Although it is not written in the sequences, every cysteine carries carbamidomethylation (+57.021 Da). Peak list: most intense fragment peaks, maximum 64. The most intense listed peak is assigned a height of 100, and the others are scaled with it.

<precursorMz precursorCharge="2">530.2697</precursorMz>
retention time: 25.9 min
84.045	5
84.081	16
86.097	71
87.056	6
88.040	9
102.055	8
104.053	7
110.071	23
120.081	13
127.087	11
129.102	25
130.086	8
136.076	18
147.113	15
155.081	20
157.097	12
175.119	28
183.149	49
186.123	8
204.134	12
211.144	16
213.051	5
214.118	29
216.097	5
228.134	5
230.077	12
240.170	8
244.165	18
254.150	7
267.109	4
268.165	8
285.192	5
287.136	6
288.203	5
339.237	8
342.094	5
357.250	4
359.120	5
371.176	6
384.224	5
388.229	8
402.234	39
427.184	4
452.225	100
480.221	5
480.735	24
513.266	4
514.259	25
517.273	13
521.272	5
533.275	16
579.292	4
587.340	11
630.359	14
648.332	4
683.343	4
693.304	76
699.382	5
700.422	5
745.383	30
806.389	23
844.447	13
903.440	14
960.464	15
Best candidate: VGPLCMPTGK [moderate]; else VGPICMPTGK [very low]
The sequence fits with Ile and with Leu.
Observed mass: 1058.525 Da
Annotation for the first candidate: imm. K-NH3 84.081, imm. L/I 86.097, imm. M 104.053, int. GP-CO 127.087, a2 129.102, y1-NH3 130.086, y1 147.113, int. GP 155.081, b2 157.097, int. PL-CO 183.149, y2-H2O 186.123, y2 204.134, int. PL 211.144, b3 254.150, int. GPL 268.165, int. PLC 371.176, y4-H2O 384.224, y4 402.234, y8^2 452.225, y9^2 480.735, y5 533.275, y6 693.304, y7 806.389, y8 903.440, y9 960.464

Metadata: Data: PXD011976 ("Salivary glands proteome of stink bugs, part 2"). Species of origin: Nezara viridula. Salivary gland proteomes of two phytophagous stink bugs, the invasive brown marmorated stink bug and the native southern green stink bug, were characterised by LC-MS/MS to compare salivary protein functions relevant to plant-insect interactions. This part of the dataset holds the southern green stink bug sample. Experimental condition: material: salivary glands; sex and stage: mature female; extract: soluble protein extract, trypsin digest. The protease here was trypsin. Note that the instrument was Q Exactive Plus.